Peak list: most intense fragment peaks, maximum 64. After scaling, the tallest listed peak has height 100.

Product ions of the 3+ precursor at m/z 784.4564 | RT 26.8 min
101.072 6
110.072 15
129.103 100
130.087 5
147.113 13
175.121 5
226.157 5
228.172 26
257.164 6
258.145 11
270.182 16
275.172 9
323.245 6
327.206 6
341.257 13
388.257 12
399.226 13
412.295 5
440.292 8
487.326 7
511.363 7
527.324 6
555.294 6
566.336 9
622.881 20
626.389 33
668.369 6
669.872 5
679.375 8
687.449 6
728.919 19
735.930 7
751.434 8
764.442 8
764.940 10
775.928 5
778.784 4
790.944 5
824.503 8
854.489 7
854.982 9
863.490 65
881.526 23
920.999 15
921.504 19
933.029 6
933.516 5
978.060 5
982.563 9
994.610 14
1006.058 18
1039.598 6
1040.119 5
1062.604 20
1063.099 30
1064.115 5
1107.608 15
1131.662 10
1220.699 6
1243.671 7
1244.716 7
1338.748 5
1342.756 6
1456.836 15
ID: VKLGLDPTAPDIHLGHTVVLQK
Estimated probability: 99%
Bond coverage: 17 of 21; Protein: Tyrosine--tRNA ligase (tyrS, A0A1M6F513); Residues: 40-61
Assigned peaks:
101.072 6 immonium Q
110.072 15 immonium H
129.103 100 y1-H2O
130.087 5 y1-NH3
147.113 13 y1
175.121 5 ?
226.157 5 ?
228.172 26 b2
257.164 6 y2-H2O
258.145 11 y2-NH3
270.182 16 ?
275.172 9 y2
323.245 6 b3-H2O
327.206 6 ?
341.257 13 b3
388.257 12 y3
399.226 13 internal LGLD
412.295 5 internal KLGL
440.292 8 internal VVLQ
487.326 7 y4
511.363 7 b5
527.324 6 ?
555.294 6 ?
566.336 9 y10++
622.881 20 y11++
626.389 33 b6
668.369 6 ?
669.872 5 ?
679.375 8 b13++
687.449 6 y6
728.919 19 y13++
735.930 7 b14++
751.434 8 y21+++
764.442 8 b15++
764.940 10 b15++ isotope
775.928 5 ?
778.784 4 precursor-NH3+++
790.944 5 ?
824.503 8 b8
854.489 7 y16-H2O++
854.982 9 y16-NH3++
863.490 65 y16++
881.526 23 y8
920.999 15 y17++
921.504 19 y17++ isotope
933.029 6 b18++
933.516 5 ?
978.060 5 ?
982.563 9 b19++
994.610 14 y9
1006.058 18 y19++
1039.598 6 ?
1040.119 5 ?
1062.604 20 y20++
1063.099 30 y20++ isotope
1064.115 5 ?
1107.608 15 b11
1131.662 10 y10
1220.699 6 b12
1243.671 7 ?
1244.716 7 ?
1338.748 5 ?
1342.756 6 y12-NH3
1456.836 15 y13

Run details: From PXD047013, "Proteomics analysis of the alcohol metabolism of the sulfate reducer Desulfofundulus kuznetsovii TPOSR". The sample comes from Desulfofundulus sp. TPOSR. Conditions of this sample: strain: TPOSR (DSM 110707); genome: GCF_011393055.1; material: cells; treatment: lactate (20 mM) as electron donor; time: mid-exponential phase. The digestion used trypsin. Mass spectrometer Orbitrap Exploris 480, fragmentation HCD.